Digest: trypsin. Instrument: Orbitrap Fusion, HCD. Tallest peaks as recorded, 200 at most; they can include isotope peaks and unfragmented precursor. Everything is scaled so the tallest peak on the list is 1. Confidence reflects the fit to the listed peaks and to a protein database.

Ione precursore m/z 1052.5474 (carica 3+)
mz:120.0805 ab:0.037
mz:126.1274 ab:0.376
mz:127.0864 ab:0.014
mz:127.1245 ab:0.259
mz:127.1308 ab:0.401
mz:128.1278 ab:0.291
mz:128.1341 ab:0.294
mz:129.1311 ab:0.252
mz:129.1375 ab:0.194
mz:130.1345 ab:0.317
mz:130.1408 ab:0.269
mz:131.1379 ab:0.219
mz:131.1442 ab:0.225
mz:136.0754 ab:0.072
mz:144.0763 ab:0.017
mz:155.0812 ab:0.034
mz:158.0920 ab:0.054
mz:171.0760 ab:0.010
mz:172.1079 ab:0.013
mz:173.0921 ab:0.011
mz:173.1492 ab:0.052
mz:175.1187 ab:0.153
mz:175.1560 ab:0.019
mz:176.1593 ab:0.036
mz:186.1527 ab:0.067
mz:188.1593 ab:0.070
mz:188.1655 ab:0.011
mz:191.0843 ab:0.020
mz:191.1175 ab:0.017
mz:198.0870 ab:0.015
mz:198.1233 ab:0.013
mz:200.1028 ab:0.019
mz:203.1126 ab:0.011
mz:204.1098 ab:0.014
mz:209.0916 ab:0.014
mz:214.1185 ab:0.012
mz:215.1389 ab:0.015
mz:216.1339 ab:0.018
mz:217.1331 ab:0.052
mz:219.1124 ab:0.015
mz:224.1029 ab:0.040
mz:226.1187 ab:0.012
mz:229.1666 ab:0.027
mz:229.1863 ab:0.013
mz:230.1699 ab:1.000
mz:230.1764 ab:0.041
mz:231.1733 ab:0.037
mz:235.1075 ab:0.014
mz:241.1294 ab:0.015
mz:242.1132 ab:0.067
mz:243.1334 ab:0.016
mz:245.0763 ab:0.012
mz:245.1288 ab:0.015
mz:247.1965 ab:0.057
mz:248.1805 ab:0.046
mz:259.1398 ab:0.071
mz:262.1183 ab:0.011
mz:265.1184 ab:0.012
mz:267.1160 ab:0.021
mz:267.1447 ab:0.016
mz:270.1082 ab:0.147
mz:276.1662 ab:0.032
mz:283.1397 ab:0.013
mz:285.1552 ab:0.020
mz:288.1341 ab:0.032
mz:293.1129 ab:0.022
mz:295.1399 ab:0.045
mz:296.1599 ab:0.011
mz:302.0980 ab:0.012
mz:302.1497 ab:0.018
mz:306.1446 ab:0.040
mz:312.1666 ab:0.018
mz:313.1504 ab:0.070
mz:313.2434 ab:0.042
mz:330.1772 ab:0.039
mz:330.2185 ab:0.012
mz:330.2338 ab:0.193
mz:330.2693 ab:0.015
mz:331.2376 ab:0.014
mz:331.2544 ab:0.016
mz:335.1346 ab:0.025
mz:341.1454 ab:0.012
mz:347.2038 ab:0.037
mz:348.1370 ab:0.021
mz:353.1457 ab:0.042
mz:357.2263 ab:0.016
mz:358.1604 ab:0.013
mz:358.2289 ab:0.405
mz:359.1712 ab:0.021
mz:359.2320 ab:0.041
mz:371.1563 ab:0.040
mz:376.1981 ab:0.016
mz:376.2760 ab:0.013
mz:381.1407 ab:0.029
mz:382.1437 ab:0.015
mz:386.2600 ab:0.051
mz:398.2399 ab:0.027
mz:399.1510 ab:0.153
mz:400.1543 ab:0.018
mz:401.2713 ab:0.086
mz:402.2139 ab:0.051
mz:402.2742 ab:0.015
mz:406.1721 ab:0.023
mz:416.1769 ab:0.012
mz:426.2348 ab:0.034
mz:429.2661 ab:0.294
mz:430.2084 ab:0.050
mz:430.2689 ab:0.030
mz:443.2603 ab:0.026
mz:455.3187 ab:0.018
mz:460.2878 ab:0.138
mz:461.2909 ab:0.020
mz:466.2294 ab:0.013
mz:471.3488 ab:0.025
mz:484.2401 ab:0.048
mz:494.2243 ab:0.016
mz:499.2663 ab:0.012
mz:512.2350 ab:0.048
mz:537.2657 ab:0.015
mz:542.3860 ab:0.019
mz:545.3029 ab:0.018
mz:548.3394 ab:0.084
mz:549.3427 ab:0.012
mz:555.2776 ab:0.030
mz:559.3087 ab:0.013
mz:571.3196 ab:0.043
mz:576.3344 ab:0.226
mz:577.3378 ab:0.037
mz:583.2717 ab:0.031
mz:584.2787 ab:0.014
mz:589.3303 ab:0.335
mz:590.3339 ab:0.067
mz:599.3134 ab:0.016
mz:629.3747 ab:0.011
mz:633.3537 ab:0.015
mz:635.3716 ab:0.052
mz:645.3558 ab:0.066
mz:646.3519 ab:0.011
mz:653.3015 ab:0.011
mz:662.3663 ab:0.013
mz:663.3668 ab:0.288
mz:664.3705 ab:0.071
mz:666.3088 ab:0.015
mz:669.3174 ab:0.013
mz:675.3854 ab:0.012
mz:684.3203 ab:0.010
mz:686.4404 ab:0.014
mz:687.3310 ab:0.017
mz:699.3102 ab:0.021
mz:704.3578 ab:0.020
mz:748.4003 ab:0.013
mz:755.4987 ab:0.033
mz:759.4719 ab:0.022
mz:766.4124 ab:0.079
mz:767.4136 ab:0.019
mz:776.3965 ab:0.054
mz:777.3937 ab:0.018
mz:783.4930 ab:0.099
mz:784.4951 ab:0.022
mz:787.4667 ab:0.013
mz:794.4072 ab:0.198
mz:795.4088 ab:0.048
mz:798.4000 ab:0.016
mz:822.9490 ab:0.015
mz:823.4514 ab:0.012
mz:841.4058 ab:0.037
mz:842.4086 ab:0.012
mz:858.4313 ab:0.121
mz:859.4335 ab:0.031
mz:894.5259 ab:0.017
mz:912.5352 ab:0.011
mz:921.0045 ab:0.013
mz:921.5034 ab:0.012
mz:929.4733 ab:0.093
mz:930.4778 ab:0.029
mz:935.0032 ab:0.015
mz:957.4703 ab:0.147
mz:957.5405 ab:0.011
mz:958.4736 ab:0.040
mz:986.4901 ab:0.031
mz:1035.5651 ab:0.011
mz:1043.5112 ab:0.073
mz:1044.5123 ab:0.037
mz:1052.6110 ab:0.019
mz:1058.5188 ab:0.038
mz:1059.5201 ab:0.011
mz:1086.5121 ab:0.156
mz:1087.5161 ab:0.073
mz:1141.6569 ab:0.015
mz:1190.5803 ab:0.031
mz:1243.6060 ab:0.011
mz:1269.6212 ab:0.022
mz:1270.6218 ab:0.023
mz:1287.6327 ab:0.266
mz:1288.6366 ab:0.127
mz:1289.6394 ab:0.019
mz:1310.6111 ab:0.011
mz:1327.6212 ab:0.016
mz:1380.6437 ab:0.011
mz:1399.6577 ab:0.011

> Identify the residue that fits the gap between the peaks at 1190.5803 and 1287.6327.
gap=97.0524; residue=proline (P); residue mass=97.0528

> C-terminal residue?
Residue: arginine (R).

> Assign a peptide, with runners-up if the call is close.
(+229.16)-QAFSMYEPGSALK(+229.16)PFGGAPGDELATR
ID confidence: 99%
Next best: n/a

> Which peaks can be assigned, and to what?
175.12 y1
276.17 y2
347.20 y3
460.29 y4
589.33 y5
704.36 y6
858.43 y8
929.47 y9
986.49 y10
1043.51 y11
1190.58 y12
1287.63 y13
822.95 y14++
1035.57 y19++
358.23 b1
429.27 b2
576.33 b3
663.37 b4
794.41 b5
957.47 b6
1086.51 b7
1327.62 b10
935.00 b13++
158.09 y1-NH3
259.14 y2-NH3
330.18 y3-NH3
443.26 y4-NH3
571.32 y5-H2O
687.33 y6-NH3
841.41 y8-NH3
1269.62 y13-H2O
559.31 b3-NH3
645.36 b4-H2O
776.40 b5-H2O
1380.64 b11-H2O
330.23 a1
401.27 a2
548.34 a3
635.37 a4
766.41 a5
1058.52 a7
127.09 int PG-CO
155.08 int PG
173.09 int AT
191.12 int AF-CO
215.14 int EL-CO
217.13 int PF-CO
219.11 int AF
224.10 int PGS-H2O
226.12 int GAP
235.11 int FS
242.11 int PGS
243.13 int EL
245.08 int DE
245.13 int PF
262.12 int FGG
265.12 int YE-CO
270.11 int PGD
283.14 int GGAP
288.13 int AFS-H2O
293.11 int YE
302.10 int GDE
302.15 int PFG
306.14 int AFS
313.15 int PGSA
341.15 int APGD
358.16 int DEL
359.17 int PFGG
371.16 int EPGS
382.14 int SMY
399.15 int PGDE
426.23 int PGSAL
430.21 int PFGGA
455.32 int K(+229.16)P
471.35 int LK(+229.16)
512.24 int PGDEL
542.39 int ALK(+229.16)
583.27 int PGDELA
783.49 int PGSALK(+229.16)
120.08 immonium F
136.08 immonium Y
230.17 whole tag
126.13 tag reporter
127.12 tag reporter
127.13 tag reporter
128.13 tag reporter
128.13 tag reporter
129.13 tag reporter
129.14 tag reporter
130.13 tag reporter
130.14 tag reporter
131.14 tag reporter
131.14 tag reporter
231.17 whole tag 13C
331.24 a1 13C
359.23 b1 13C
400.15 int PGDE 13C
402.27 a2 13C
430.27 b2 13C
461.29 y4 13C
549.34 a3 13C
577.34 b3 13C
584.28 int PGDELA 13C
590.33 y5 13C
664.37 b4 13C
767.41 a5 13C
777.39 b5-H2O 13C
784.50 int PGSALK(+229.16) 13C
795.41 b5 13C
823.45 y14++ 13C
842.41 y8-NH3 13C
859.43 y8 13C
930.48 y9 13C
958.47 b6 13C
1044.51 y11 13C
1059.52 a7 13C
1087.52 b7 13C
1270.62 y13-H2O 13C
1288.64 y13 13C
1289.64 y13 13C2

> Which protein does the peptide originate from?
ARF GTPase-activating protein GIT1 (Git1, Q9Z272), residues 514 to 539.

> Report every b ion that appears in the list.
b1, b2, b3, b4, b5, b6, b7, b10 and b13.

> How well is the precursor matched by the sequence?
The error is +1.3 ppm relative to the theoretical m/z of 1052.5460.

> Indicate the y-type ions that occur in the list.
y1, y2, y3, y4, y5, y6, y8, y9, y10, y11, y12, y13, y14 and y19.